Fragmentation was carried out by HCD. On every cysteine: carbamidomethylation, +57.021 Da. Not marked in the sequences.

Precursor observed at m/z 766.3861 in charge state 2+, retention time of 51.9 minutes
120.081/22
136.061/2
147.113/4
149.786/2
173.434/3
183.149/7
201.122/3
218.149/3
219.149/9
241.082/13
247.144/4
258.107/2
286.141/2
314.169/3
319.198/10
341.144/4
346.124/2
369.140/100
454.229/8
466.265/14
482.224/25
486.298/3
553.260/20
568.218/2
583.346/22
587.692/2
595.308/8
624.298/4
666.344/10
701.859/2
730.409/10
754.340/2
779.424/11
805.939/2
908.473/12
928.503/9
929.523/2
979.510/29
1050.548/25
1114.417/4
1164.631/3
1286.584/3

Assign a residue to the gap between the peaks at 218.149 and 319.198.
Subtraction gives 101.049, which matches the residue mass of threonine (T) (101.048).

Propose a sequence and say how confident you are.
(-17.03)-QEQLAAELAEFTAK
Conf.: 0.99

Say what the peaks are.
- imm F, 120.081
- y1, 147.113
- y2-NH3, 201.122
- y2, 218.149
- b2, 241.082
- EQ internal, 258.107
- AEL internal, 314.169
- y3, 319.198
- a3, 341.144
- b3, 369.140
- a4, 454.229
- y4, 466.265
- b4, 482.224
- b5, 553.260
- y5, 595.308
- b6, 624.298
- y6, 666.344
- y13-H2O^2+, 701.859
- y7, 779.424
- y8, 908.473
- y9, 979.510
- y10, 1050.548

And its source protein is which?
Radixin (RDX, P35241), residues 414 to 427.

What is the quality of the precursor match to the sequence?
Theoretical m/z = 766.3856, thus error = +0.7 ppm.

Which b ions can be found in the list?
b2, b3, b4, b5 and b6.

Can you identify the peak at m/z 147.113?
What appears at m/z 147.113 is y1, namely the last residue (K), charge 1+.